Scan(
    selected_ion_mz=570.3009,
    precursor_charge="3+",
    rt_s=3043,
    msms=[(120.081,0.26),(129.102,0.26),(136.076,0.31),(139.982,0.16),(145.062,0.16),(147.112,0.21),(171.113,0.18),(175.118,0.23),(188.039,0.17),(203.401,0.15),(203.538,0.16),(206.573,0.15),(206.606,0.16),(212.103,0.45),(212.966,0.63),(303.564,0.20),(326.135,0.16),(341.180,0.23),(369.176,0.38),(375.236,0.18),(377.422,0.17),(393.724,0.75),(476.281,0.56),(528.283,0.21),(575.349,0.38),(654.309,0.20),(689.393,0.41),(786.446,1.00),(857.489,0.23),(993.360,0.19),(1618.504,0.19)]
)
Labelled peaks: y7 at 786.446, y7++ at 393.724, y4 at 476.281, internal-PN at 212.103, y6 at 689.393, y5 at 575.349, b4 at 369.176, a4 at 341.180, y1 at 175.118, y8 at 857.489, b7 at 654.309, internal-VA at 171.113, y3 at 375.236, a2 at 145.062
First choice: DGPVVADPTAPNVTVTR
P(correct): 0.99
Formula: C73H121N21O26; Share of listed intensity explained: 59%; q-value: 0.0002; Specificity: one end was not made by the enzyme; Order not fixed by the main ion series: D1-V4, V5-D7, P8-T9, V15-T16

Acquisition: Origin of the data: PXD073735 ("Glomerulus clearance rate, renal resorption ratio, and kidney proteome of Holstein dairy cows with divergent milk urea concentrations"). Organism of origin: Bos taurus. Conditions of this sample: strain: German Holstein; material: kidney cortex and medulla; medium: total mixed ration, 15% crude protein. Peptides were generated by digestion with trypsin. Instrument = Q Exactive HF.